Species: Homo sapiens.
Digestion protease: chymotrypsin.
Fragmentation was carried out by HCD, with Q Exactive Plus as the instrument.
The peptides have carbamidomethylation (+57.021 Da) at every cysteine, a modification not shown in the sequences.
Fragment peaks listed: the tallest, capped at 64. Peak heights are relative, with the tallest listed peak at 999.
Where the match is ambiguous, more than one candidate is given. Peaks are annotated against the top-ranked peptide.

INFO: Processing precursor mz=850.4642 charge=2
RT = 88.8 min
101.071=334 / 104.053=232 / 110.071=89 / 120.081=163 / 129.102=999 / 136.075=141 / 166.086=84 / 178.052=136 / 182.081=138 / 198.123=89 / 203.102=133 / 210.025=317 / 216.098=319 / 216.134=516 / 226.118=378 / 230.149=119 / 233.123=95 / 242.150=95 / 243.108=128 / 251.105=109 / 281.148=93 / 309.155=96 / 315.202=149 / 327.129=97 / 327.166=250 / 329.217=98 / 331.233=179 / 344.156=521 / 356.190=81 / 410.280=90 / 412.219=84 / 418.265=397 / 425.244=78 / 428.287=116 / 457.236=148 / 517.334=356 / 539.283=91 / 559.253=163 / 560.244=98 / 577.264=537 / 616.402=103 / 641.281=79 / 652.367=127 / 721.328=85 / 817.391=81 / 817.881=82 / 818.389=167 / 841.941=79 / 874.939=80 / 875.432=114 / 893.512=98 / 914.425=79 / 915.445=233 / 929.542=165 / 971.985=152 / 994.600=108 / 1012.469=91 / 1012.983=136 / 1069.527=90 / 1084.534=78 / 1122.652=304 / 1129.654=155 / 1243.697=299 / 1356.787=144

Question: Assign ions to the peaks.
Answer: 344.156 (b3+) | 418.265 (y4+) | 517.334 (y5+) | 101.071 (Q immonium) | 216.098 (b2+) | 1243.697 (y12+) | 331.233 (y3+) | 929.542 (y9+) | 1129.654 (y11+) | 315.202 (internal-VSK) | 457.236 (b4+) | 1356.787 (y13+) | 428.287 (internal-VSKL) | 616.402 (y6+) | 329.217 (internal-SKL) | 327.129 (b3-NH3+) | 356.190 (internal-NQL) | 641.281 (b6-NH3+) | 1084.534 (b10+)

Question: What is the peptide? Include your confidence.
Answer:
1. TNQLNSLNQAVVSKLA (confidence 90%)

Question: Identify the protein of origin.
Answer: COP9 signalosome complex subunit 2 (COPS2, P61201), residues 428 to 443.

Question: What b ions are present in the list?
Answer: b2, b3, b4 and b10.